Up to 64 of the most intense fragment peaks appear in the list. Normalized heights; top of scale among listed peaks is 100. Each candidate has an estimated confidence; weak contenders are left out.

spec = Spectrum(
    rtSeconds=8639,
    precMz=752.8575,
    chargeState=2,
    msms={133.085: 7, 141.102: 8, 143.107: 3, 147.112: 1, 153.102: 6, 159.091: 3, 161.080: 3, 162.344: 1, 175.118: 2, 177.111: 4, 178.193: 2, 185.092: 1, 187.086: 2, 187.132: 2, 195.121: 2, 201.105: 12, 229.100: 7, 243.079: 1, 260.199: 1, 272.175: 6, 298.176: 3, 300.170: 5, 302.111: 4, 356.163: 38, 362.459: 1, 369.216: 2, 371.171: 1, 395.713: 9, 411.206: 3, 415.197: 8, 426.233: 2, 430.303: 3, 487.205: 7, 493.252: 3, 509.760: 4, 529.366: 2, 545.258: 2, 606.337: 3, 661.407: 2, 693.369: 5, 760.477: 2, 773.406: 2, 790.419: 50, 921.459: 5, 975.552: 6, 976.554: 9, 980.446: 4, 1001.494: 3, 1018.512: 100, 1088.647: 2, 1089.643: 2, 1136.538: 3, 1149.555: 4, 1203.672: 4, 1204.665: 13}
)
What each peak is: 175.118: y1; 185.092: int(PS); 201.105: int(MP-CO); 229.100: int(MP); 243.079: b2; 298.176: int(PSL); 356.163: b3; 395.713: y7 2+; 487.205: b4; 493.252: y4; 509.760: y9 2+; 606.337: y5; 693.369: y6; 790.419: y7; 921.459: y8; 1001.494: y9-NH3; 1018.512: y9; 1149.555: y10
Suggested sequence: C(pyrocam)VLMPMPSLGFNR
Est. probability: 0.75

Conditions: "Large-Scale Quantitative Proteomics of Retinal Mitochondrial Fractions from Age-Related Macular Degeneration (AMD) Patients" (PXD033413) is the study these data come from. The sample was prepared from Homo sapiens. Conditions of this sample: material: retinal pigment epithelium, organelle-enriched fraction; clinical group: no AMD (Minnesota Grading System stage 1). For digestion, trypsin was used. Note that the instrument was Orbitrap Fusion Lumos.